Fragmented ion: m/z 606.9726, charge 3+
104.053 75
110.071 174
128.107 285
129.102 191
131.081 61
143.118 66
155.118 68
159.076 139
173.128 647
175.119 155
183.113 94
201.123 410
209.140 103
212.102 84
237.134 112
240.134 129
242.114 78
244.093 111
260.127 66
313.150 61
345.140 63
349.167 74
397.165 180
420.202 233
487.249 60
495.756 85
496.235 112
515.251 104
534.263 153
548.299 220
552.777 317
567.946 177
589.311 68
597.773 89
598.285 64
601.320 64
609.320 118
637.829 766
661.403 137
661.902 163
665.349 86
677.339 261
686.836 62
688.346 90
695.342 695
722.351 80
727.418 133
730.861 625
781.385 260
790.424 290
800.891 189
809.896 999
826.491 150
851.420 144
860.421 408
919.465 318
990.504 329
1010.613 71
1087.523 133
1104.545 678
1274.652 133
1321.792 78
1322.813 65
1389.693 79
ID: VTGTADGINAELEKAC(+71.04)R
Conf.: strong, 90%
Modified residues: propionamide on C16
Monoisotopic mass: 1817.8942 Da
Precursor mass error: +1.0 ppm
Share of listed intensity explained: 73%
Cleavages seen: 16 of 16
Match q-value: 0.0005
Protein match: succinate dehydrogenase (Amuc_0985, B2UQS9)
Location: 557-573
Taxon: Akkermansia muciniphila
Stretches of unproven order: none
Labelled peaks: 809.896 -> y15++; 637.829 -> y11++; 695.342 -> y12++; 1104.545 -> y9; 173.128 -> a2; 730.861 -> y13++; 201.123 -> b2; 860.421 -> y16++; 990.504 -> y8; 919.465 -> y7; 552.777 -> y9++; 790.424 -> y6; 677.339 -> y5; 781.385 -> y14++; 420.202 -> y3; 548.299 -> y4; 800.891 -> y15-H2O++; 175.119 -> y1; 851.420 -> y16-H2O++; 159.076 -> TG internal; 1274.652 -> y11; 1087.523 -> y9-NH3; 240.134 -> b3-H2O; 609.320 -> y10++; 244.093 -> ADG internal; 183.113 -> b2-H2O; 495.756 -> y8++; 722.351 -> y13-NH3++; 349.167 -> y2; 345.140 -> GTAD internal; 686.836 -> y12-NH3++; 131.081 -> TG-CO internal

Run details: Origin (species): Akkermansia muciniphila ATCC BAA-835. The sample: strain: MucT (ATCC BAA-835); material: cells; medium: basal medium; treatment: vehicle control; time: 21 h. The protease used was trypsin. Precursors were fragmented using HCD; instrument: Orbitrap Exploris 480.